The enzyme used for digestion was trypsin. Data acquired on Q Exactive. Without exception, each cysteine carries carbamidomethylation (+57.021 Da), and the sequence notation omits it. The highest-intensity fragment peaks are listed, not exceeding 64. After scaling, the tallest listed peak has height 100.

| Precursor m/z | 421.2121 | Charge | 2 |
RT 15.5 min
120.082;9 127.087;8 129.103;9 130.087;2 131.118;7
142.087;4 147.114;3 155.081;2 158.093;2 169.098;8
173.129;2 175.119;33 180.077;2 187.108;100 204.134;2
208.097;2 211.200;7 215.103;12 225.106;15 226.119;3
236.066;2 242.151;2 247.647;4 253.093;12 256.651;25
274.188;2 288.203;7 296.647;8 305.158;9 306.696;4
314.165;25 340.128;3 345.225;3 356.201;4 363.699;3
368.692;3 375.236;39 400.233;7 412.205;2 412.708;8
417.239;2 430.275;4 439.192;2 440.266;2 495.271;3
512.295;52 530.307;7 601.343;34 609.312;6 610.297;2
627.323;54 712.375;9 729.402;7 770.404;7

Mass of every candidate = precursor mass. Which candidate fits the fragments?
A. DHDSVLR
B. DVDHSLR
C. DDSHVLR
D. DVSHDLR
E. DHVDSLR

Answer: B

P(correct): 99%
Assigned peaks: {"158.093": "y(1)-NH3", "175.119": "y(1)", "187.108": "a(2)", "215.103": "b(2)", "247.647": "y(4)-H2O 2+", "253.093": "int(DH)", "256.651": "y(4) 2+", "288.203": "y(2)", "305.158": "y(5)-H2O 2+", "314.165": "y(5) 2+", "340.128": "int(DHS)", "363.699": "y(6) 2+", "375.236": "y(3)", "412.205": "prec-H2O 2+", "439.192": "int(VDHS)", "495.271": "y(4)-NH3", "512.295": "y(4)", "609.312": "y(5)-H2O", "610.297": "y(5)-NH3", "627.323": "y(5)"}
Probable co-eluting peptide: IQAGQAVR (2+, m/z 421.75): b(2) 242.151, y(2) 274.188, y(3) 345.225, y(5) 530.307, y(6) 601.343, y(7) 729.402